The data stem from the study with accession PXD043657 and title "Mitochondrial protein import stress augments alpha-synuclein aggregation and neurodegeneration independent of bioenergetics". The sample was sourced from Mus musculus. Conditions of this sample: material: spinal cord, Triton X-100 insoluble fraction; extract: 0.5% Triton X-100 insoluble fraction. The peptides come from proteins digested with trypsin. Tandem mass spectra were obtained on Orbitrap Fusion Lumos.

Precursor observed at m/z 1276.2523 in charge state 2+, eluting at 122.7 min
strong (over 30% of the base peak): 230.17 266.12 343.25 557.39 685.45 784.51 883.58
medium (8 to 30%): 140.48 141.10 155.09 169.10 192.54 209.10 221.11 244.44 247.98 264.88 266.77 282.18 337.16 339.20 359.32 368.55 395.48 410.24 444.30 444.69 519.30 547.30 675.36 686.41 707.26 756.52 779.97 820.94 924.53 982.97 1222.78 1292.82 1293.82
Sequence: (tmt)-LTIQVVPIQAHQIENGALPALP
Probability: 0.90
Chemical formula: C114[13C]4H196N29[15N]O32 | Calculated mass: 2550.4736 Da | Mass error: +6.4 ppm | Intensity explained: 74% | From protein: Isoform 2 of Glial fibrillary acidic protein (Gfap, P03995-2) | Protein positions: 407-428 | Organism: Mus musculus | Observed mass: 2550.490 Da
Fragment ions:
141.10: PA-CO internal
169.10: PA internal
209.10: AH internal
230.17: cleaved tag
266.12: HQ internal
282.18: y3-H2O
337.16: QAH internal
339.20: PIQ internal
343.25: b1
410.24: PIQA internal
444.30: b2
547.30: PIQAH internal
557.39: b3
675.36: PIQAHQ internal
685.45: b4
756.52: a5
784.51: b5
883.58: b6
1292.82: b10
1293.82: b10 isotope